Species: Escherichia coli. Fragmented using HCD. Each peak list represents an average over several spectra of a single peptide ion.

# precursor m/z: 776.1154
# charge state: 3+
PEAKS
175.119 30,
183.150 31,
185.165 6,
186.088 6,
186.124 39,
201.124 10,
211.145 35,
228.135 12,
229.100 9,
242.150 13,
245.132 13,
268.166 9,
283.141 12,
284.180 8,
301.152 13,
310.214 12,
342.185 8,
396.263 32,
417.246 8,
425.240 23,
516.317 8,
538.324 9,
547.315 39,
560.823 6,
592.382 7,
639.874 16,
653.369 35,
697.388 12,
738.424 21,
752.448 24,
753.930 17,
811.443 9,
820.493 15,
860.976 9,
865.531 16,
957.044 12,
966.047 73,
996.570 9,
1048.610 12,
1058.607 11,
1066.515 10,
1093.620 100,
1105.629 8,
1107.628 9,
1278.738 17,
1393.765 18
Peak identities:
m/z 175.12: y1 +R
m/z 417.25: y3 +LE
m/z 516.32: y4 +V
m/z 653.37: y5 +H
m/z 752.45: y6 +V
m/z 865.53: y7 +I
m/z 996.57: y8 +M
m/z 1093.62: y9 +P
m/z 547.32: y9++
m/z 1278.74: y11 +GK
m/z 639.87: y11++
m/z 1393.77: y12 +N[Deamidated]
m/z 697.39: y12++
m/z 753.93: y13++ +I
m/z 811.44: y14++ +D
m/z 860.98: y15++ +V
m/z 966.05: y17++ +PL
m/z 1058.61: y19++ +GK
m/z 738.42: y20+++ +P
m/z 211.15: b2 +LP
m/z 268.17: b3 +G
m/z 396.26: b4 +K
m/z 820.49: b8
m/z 1048.61: b10 +IN[Deamidated]
m/z 1105.63: b11 +G
m/z 957.04: y17-H2O++
m/z 183.15: a2
m/z 186.12: internal-GK
m/z 229.10: internal-PM
m/z 245.13: internal-MI
m/z 301.15: internal-N[Deamidated]GK
m/z 310.21: internal-PLV
m/z 342.19: internal-PMI
m/z 425.24: internal-PLVD
m/z 538.32: internal-PLVDI
m/z 592.38: internal-PGKPLV
Candidate sequences:
#1 LPGKPLVDIN[Deamidated]GKPMIVHVLER: high
PTMs: deamidation on N10; Formula: C106H180N28O28S; Theoretical neutral mass: 2325.3243 Da; Explained intensity: 89%; Bonds covered: 18 of 20; Protein match: 3-deoxy-manno-octulosonate cytidylyltransferase (kdsB, P04951); Organism: Escherichia coli; Order not fixed by the main ion series: P5-L6, L19-E20